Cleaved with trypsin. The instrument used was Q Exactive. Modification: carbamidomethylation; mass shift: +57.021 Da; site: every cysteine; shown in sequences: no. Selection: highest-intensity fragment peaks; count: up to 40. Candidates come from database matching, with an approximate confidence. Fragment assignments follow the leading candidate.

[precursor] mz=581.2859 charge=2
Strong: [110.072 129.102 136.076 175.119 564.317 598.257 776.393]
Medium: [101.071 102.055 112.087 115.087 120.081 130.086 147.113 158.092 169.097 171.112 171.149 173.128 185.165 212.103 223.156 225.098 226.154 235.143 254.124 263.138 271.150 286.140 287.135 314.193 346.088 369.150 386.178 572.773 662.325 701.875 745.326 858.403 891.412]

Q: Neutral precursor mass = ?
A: 1160.557 Da, where the mass equals 2 times (m/z − 1.00728).

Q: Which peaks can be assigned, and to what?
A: 175.12: y1+ | 564.32: y4+ | 776.39: y6+ | 891.41: y7+ | 271.15: b2+ | 386.18: b3+ | 598.26: b5+ | 745.33: b6+ | 858.40: b7+ | 158.09: y1-NH3+ | 287.14: y2-NH3+ | 254.12: b2-NH3+ | 369.15: b3-NH3+ | 572.77: precursor-NH3++ | 102.06: immonium E | 112.09: immonium R-NH3 | 120.08: immonium F

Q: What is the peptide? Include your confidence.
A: NRDPDFLER [confident]

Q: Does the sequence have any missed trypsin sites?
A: missed=1; after R2.

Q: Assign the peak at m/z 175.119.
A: The peak at m/z 175.119 comes from y1+, that is, the last residue (R), charge 1+.

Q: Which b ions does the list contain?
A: b2, b3, b5, b6 and b7.

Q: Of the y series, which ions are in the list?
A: y1, y4, y6 and y7.